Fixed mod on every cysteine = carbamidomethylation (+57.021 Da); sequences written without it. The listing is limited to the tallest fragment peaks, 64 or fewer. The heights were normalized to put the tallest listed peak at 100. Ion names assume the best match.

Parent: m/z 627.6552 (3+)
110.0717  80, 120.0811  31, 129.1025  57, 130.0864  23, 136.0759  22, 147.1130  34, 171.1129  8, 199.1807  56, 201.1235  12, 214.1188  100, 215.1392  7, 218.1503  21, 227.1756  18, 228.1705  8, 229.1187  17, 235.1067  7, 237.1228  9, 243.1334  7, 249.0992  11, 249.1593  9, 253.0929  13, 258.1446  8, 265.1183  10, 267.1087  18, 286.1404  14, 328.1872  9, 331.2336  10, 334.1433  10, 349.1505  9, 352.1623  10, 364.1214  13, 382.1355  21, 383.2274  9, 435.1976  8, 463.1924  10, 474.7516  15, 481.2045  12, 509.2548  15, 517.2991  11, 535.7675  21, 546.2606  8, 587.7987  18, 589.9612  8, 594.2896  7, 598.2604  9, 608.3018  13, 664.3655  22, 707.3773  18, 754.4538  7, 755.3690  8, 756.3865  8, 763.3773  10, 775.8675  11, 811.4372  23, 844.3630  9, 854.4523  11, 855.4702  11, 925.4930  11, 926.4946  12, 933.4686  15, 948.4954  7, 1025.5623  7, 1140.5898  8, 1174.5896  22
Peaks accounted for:
y1 +K	147.1130
y2 +A	218.1503
y3 +L	331.2336
y5 +GE	517.2991
y6 +F	664.3655
y7 +F	811.4372
y8 +H	948.4954
y8²⁺	474.7516
y10 +PE	1174.5896
y10²⁺	587.7987
y13²⁺ +HDV	763.3773
y13³⁺	509.2548
y15³⁺ +IE	589.9612
b2 +II	227.1756
b5 +EHD	608.3018
b6 +V	707.3773
b8 +PE	933.4686
b9²⁺ +H	535.7675
b13²⁺	775.8675
y1-H2O	129.1025
y1-NH3	130.0864
y2-NH3	201.1235
a2	199.1807
int IE-CO	215.1392
int IE	243.1334
int EH-H2O	249.0992
int HD	253.0929
int EH	267.1087
int HDV	352.1623
int EHD	382.1355
int EHDV	481.2045
Imm-H	110.0717
Imm-F	120.0811
Proposed peptide: IIEHDVPEHFFGELAK
ID confidence: 0.99
Alternative assignments: n/a
Explained intensity: 63%; Backbone bonds with an ion: 12 of 15; Measured neutral mass: 1879.944 Da; Termini: one end was not made by the enzyme; Order taken from the database: H4-D5, P7-E8, G12-E13

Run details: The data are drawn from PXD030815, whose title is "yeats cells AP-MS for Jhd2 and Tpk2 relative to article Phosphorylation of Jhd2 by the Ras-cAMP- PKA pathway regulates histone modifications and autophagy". Sample organism: Saccharomyces cerevisiae. Conditions of this sample: material: affinity-purified protein complexes from cell lysate; medium: YPD rich medium; time: grown to OD600 1.0; extract: anti-FLAG or IgG bead affinity purification, on-bead trypsin digest. Proteins were digested with trypsin. How were the spectra acquired? On Q Exactive HF, using HCD.